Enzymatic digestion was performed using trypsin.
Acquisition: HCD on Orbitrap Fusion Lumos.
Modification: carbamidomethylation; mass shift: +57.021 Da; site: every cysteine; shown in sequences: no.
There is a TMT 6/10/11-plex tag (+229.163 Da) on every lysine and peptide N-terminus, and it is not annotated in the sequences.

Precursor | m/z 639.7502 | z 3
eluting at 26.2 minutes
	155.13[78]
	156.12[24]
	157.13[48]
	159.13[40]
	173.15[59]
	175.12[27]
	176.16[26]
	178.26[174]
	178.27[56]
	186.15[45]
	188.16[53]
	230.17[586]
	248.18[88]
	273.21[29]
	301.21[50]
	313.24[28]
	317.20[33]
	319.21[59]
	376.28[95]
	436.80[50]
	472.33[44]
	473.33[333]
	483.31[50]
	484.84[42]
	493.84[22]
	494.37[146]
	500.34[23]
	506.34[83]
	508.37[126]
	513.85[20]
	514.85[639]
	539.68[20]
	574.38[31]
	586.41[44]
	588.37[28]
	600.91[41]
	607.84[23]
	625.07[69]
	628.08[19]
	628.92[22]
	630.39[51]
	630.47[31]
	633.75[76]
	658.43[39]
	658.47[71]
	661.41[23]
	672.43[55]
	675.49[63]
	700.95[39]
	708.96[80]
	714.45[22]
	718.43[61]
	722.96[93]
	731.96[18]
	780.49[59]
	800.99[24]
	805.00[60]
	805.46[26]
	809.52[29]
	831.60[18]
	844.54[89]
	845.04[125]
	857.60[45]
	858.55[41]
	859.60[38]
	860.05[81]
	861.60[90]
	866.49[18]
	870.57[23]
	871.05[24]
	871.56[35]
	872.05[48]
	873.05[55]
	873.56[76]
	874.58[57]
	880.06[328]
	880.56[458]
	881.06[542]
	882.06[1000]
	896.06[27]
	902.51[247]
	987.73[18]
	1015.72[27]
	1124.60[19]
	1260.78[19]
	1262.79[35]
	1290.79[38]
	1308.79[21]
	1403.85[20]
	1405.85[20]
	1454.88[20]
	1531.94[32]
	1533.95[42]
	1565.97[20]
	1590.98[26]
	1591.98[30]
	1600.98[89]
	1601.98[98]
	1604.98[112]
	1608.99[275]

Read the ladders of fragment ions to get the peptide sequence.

The precursor has m/z 639.7502 and charge 3+, which gives a neutral mass of 1916.229 Da.

y series, C-terminal residue first, counted from water plus a proton (19.018):
y1 376.28: +357.26 = K(+229.16)
y2 473.33: +97.05 = P
y3 574.38: +101.05 = T
y4 661.41: +87.03 = S
y5 718.43: +57.02 = G
y6 805.46: +87.03 = S
y7 902.51: +97.05 = P
Difference between MH+ and the last y ion: 1014.73 = unidentified residues

With a proton (1.007) as the starting point, the b ladder from the N-terminus reads:
b1 301.21: +300.20 = A with the terminal +229.16
b2 658.47: +357.26 = K(+229.16)
b3 1015.72: +357.25 = K(+229.16)

Sequence matched: AKKPSGSTPK (theoretical mass 1916.223 Da).

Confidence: 0.99
Ion assignments:
cleaved tag	230.17
a1	273.21
b1	301.21
y1	376.28
y2	473.33
b3^2	508.37
y9^3	539.68
y3	574.38
b6^2	628.92
y8^2	630.39
a2	630.47
precursor-18^3	633.75
b2	658.47
y4	661.41
b7^2	672.43
y5	718.43
b8^2	722.96
y6	805.46
y7	902.51
a3	987.73
b3	1015.72